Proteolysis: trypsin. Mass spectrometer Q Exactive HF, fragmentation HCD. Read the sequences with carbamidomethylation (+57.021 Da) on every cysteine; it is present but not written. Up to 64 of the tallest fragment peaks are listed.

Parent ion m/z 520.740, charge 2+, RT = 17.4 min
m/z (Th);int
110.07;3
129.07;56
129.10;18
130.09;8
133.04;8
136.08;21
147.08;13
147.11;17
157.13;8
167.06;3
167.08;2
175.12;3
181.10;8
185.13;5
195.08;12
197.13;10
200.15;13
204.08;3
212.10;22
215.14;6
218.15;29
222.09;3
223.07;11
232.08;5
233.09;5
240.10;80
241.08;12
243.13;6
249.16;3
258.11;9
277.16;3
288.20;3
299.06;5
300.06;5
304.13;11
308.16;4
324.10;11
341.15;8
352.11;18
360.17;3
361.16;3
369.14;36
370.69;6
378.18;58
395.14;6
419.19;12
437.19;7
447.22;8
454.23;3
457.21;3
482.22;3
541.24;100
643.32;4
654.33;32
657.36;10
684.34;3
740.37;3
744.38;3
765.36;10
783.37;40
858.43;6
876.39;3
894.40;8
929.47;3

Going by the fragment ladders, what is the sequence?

With m/z 520.740 and charge 2+, the precursor has a neutral mass of 1039.465 Da.

y ladder as read from the C-terminus, with water plus a proton (19.018) as the base:
y1 147.11: +128.09 = K
y2 218.15: +71.04 = A
y3 378.18: +160.03 = C(+57.02)
y4 541.24: +163.06 = Y
y5 654.33: +113.09 = L/I
y6 783.37: +129.04 = E
Last y -> MH+ (whole peptide): 257.10 = possibly A + W, or C(+57.02) + P, or E + Q (order not shown)

Sequence with mass gaps: <gap 257.10>ELYCAK. Any L could be I.

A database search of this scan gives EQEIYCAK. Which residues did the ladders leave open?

257.10 = EQ (calculated 257.101)
Calculated mass 1039.464 Da; observed 1039.465 Da.

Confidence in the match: 99%
Explained peaks: y1-18 = 129.10, y1-17 = 130.09, imm(C(cam)) = 133.04, imm(Y) = 136.08, y1 = 147.11, int. CA-28 = 204.08, int. EI-28 = 215.14, y2 = 218.15, int. CA = 232.08, b2-18 = 240.10, b2-17 = 241.08, int. EI = 243.13, int. IY-28 = 249.16, b2 = 258.11, int. IY = 277.16, int. YC = 324.10, y3-18 = 360.17, y3-17 = 361.16, b3-18 = 369.14, y3 = 378.18, int. YCA = 395.14, y7-18^2 = 447.22, b4-18 = 482.22, y4 = 541.24, y5 = 654.33, y6-18 = 765.36, y6 = 783.37, y7-17 = 894.40